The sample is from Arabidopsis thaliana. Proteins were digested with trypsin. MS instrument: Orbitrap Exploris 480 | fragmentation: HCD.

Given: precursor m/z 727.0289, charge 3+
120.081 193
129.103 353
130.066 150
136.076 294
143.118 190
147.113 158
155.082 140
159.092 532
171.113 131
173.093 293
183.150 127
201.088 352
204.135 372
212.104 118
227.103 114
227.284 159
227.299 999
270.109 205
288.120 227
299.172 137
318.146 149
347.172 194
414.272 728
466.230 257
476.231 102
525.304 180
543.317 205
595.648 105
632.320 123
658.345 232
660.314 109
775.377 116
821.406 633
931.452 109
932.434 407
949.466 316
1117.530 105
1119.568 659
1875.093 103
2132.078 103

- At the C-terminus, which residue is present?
  Lysine, symbol K.

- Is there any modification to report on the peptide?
  Negative.

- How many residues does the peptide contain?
  Its length is 20 residues.

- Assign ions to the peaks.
  414.27 -> y_4 | 1119.57 -> y_10 | 821.41 -> y_7 | 159.09 -> imm(W) | 932.43 -> y_8-NH3 | 204.14 -> y_2 | 129.10 -> y_1-H2O | 201.09 -> b_2 | 949.47 -> y_8 | 136.08 -> imm(Y) | 173.09 -> a_2 | 466.23 -> y_8-H2O++ | 658.35 -> y_6 | 288.12 -> b_3 | 270.11 -> b_3-H2O | 543.32 -> y_5 | 143.12 -> internal-LG-CO | 525.30 -> y_5-H2O | 147.11 -> y_1 | 318.15 -> internal-PGY | 155.08 -> internal-GP | 299.17 -> internal-GIQ | 171.11 -> internal-LG | 212.10 -> internal-GPG | 227.10 -> internal-EP | 931.45 -> y_8-H2O | 660.31 -> internal-PGYWVG | 1117.53 -> b_11

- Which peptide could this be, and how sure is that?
  AESLGPGYWVGIQYDEPLGK
ID confidence: confident
Also possible: none close

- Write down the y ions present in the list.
  y1, y2, y4, y5, y6, y7, y8 and y10.

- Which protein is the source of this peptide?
  Tubulin-folding cofactor B (TFCB, Q67Z52), residues 182 to 201 (not unique: other genes encoding it, 1).

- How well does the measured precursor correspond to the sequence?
  From the calculated m/z, 727.0284, an error of +0.7 ppm follows.

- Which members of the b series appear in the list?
  b2, b3 and b11.